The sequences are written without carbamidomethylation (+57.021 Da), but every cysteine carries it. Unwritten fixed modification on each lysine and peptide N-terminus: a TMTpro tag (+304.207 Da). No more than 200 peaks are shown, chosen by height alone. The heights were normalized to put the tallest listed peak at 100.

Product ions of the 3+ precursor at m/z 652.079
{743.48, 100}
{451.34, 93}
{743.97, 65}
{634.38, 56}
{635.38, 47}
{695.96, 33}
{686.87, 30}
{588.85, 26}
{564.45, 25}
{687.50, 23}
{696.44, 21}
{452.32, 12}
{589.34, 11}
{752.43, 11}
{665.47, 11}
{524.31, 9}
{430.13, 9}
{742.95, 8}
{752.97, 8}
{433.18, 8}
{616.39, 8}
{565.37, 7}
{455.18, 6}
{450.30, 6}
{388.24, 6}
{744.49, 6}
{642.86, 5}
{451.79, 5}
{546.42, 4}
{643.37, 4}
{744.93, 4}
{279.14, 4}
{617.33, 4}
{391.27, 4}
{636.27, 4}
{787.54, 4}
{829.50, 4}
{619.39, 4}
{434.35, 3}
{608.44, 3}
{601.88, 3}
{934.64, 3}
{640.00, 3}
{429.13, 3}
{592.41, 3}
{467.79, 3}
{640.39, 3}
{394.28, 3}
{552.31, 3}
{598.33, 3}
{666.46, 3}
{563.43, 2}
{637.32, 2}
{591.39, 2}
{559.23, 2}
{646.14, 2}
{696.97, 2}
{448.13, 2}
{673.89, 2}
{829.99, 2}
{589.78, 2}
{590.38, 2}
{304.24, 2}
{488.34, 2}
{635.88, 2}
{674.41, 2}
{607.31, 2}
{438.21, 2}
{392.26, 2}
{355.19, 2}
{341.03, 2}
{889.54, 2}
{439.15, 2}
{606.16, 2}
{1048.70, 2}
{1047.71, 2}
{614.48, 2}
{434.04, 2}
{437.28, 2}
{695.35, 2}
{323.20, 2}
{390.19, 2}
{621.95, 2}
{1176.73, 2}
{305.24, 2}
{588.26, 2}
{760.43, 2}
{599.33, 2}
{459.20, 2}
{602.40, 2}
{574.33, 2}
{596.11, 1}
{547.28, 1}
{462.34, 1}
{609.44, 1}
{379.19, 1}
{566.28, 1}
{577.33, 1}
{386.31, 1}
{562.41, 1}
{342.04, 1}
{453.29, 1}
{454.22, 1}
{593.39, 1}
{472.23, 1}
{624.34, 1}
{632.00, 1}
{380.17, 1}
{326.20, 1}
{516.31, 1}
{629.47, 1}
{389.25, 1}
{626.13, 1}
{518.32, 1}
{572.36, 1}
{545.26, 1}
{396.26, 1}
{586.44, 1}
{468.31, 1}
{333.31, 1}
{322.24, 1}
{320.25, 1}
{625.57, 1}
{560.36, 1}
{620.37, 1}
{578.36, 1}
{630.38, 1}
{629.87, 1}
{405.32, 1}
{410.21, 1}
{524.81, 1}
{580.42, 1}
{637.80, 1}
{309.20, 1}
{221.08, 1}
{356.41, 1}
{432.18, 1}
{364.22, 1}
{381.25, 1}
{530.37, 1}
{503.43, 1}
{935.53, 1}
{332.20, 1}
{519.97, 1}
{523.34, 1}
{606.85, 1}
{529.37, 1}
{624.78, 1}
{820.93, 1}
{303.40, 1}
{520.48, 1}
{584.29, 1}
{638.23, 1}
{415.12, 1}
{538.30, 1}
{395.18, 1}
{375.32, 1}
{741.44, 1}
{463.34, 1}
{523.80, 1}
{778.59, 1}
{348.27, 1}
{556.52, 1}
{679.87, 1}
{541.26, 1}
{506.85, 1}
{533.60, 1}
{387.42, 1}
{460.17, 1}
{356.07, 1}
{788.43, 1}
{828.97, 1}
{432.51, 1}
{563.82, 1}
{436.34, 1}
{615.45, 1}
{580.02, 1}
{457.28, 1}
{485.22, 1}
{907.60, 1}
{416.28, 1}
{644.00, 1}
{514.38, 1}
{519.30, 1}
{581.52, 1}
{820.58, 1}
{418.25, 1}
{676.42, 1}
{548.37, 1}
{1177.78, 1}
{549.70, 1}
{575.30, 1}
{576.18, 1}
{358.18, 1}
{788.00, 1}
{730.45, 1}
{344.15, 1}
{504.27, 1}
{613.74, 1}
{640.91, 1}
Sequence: LQQIFIELTLK (uncertain, 50%); alternatively LQQLFIELTLK (uncertain, 50%)
The I/L forms fit the peaks equally well.
Precursor neutral mass: 1953.215 Da
Peak identities (top candidate): 451.34: y1, 564.45: y2, 665.47: y3, 674.41: b3, 787.54: b4, 934.64: b5, 524.31: b6(2+), 588.85: b7(2+), 695.96: b9(2+), 752.43: b10(2+), 686.87: b9-H2O(2+), 743.48: b10-H2O(2+), 565.37: y2 13C, 666.46: y3 13C, 935.53: b5 13C

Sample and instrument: The sample analysed here came from Homo sapiens. Experimental condition: strain: Ramos; material: cells; extract: streptavidin enrichment of probe-labelled proteins (protein-directed ABPP); method: TMT multiplex, MS3, Orbitrap; multiplexed conditions: DMSO or competitors FWG-1A, FWG-1B, FWG-2A, FWG-2B (50 µM, 3 h) followed by alkyne probes FWG-3A, FWG-3B, FWG-4A, FWG-4B (10 µM, 1 h); fraction: 01. Protein cleavage by trypsin. Dissociation method: CID. Fragment masses are of low resolution, good to about 0.5 m/z.